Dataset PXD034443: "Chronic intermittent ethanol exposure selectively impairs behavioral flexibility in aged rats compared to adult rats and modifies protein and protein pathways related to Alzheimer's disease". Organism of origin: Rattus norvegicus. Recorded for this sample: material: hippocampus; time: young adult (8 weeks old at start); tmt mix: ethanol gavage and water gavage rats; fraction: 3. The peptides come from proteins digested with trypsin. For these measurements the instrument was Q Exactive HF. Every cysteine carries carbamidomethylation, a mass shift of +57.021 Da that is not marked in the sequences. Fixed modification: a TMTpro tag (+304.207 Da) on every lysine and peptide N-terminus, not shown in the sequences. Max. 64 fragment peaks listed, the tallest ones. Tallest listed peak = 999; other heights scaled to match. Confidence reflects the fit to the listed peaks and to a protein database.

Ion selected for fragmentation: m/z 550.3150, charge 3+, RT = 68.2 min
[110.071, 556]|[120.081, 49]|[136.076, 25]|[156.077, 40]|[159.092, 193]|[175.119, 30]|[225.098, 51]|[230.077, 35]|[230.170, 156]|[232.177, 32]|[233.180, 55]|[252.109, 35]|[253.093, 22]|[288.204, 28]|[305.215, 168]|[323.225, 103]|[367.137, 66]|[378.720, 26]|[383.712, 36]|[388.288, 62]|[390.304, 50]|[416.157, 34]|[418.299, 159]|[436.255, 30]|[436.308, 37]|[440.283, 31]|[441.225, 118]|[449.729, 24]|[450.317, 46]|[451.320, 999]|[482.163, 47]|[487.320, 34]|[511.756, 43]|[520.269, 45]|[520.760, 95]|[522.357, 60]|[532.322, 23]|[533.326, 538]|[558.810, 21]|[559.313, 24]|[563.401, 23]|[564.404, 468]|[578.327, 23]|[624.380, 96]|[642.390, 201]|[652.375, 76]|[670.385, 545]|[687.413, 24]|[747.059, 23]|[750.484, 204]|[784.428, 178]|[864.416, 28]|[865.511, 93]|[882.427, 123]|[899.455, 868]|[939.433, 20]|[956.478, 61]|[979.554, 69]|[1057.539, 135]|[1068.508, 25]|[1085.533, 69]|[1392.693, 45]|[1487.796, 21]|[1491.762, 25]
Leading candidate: LN[Deamidated]HNDWIK, high
Formula: C63[13C]14H119N15[15N]4O20; Theoretical neutral mass: 1647.9230 Da; Error: +0.1 ppm; Intensity explained: 81%; Bond coverage: 7 of 7; Order not shown by the fragments: none
Peaks accounted for: 451.320 (y1), 564.404 (y2), 750.484 (y3), 865.511 (y4), 979.554 (y5), 558.810 (y6 2+), 418.299 (b1), 533.326 (b2), 670.385 (b3), 784.428 (b4), 899.455 (b5), 1085.533 (b6), 652.375 (b3-H2O), 383.712 (b4-H2O 2+), 882.427 (b5-NH3), 441.225 (b5-H2O 2+), 1068.508 (b6-NH3), 390.304 (a1), 642.390 (a3), 1057.539 (a6), 225.098 (internal N[Deamidated]H-CO), 230.077 (internal ND), 252.109 (internal HN), 253.093 (internal N[Deamidated]H), 367.137 (internal N[Deamidated]HN), 416.157 (internal NDW), 482.163 (internal N[Deamidated]HND), 110.071 (immonium H), 159.092 (immonium W), 305.215 (whole tag), 559.313 (y6 2+ iso1)